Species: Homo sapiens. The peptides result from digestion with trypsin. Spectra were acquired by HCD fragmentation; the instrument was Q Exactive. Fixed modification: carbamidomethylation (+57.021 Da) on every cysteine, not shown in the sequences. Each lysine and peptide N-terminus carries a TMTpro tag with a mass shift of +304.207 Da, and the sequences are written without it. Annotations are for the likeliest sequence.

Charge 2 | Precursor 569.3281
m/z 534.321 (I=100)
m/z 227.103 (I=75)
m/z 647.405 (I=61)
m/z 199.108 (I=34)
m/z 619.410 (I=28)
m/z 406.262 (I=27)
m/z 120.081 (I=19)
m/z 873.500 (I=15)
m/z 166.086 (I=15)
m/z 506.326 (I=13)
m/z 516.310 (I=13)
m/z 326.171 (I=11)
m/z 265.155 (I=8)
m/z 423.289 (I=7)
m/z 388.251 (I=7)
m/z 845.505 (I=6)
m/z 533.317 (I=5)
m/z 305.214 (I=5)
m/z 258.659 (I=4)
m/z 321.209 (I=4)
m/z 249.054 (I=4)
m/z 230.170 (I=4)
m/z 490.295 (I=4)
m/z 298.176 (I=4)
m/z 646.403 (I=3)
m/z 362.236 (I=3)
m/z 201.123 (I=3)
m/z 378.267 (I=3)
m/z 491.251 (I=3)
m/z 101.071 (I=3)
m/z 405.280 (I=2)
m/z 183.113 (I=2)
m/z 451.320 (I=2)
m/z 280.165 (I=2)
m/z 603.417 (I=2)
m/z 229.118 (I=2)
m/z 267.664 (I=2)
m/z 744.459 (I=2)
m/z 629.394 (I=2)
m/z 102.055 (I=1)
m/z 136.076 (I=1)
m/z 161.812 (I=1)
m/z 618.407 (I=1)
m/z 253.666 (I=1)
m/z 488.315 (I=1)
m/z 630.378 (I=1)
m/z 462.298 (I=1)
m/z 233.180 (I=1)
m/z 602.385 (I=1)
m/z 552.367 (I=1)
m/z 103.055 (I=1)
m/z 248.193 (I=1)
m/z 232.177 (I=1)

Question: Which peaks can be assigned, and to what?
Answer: 534.321 b(2), 227.103 int(PE), 647.405 b(3), 199.108 int(PE-CO), 619.410 a(3), 406.262 b(1), 120.081 immonium F, 873.500 b(5), 166.086 y(1), 506.326 a(2), 516.310 b(2)-H2O, 326.171 int(PEV), 265.155 y(2), 845.505 a(5), 305.214 tag ion, 201.123 int(EV-CO), 378.267 a(1), 491.251 y(4), 101.071 immonium Q, 229.118 int(EV), 744.459 b(4), 629.394 b(3)-H2O, 102.055 immonium E, 630.378 b(3)-NH3

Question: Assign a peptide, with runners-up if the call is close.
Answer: TQIPEVF (0.99)